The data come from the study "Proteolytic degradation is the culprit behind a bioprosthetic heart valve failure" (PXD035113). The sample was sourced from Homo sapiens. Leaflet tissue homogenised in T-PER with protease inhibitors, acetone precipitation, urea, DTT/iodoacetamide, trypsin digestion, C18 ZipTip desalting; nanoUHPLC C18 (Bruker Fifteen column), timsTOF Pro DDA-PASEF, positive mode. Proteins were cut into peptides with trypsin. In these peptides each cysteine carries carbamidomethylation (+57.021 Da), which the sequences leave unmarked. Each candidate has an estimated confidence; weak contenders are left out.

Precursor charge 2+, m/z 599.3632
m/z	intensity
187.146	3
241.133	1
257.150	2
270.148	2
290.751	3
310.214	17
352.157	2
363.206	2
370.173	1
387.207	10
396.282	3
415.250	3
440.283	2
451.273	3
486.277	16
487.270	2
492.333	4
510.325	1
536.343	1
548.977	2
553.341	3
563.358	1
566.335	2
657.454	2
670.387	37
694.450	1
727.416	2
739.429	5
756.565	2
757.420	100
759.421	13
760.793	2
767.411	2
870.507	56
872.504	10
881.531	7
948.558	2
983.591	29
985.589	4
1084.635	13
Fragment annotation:
670.387 → y6
757.420 → y7
870.507 → y8
983.591 → y9
1084.635 → y10
241.133 → y2-NH3
370.173 → y3-NH3
310.214 → b3-H2O
510.325 → b5-H2O
694.450 → b7-H2O
187.146 → a2
Interpretation: ITLLSALVET[Dehydrated]R (0.70) / ITLLSALVE[Dehydrated]TR (0.20) / anything else (0.10)
Same sequence; the site is what is uncertain.
Protein match: Alpha-1-antichymotrypsin (SERPINA3, P01011)
Protein positions: 380-390
Species: Homo sapiens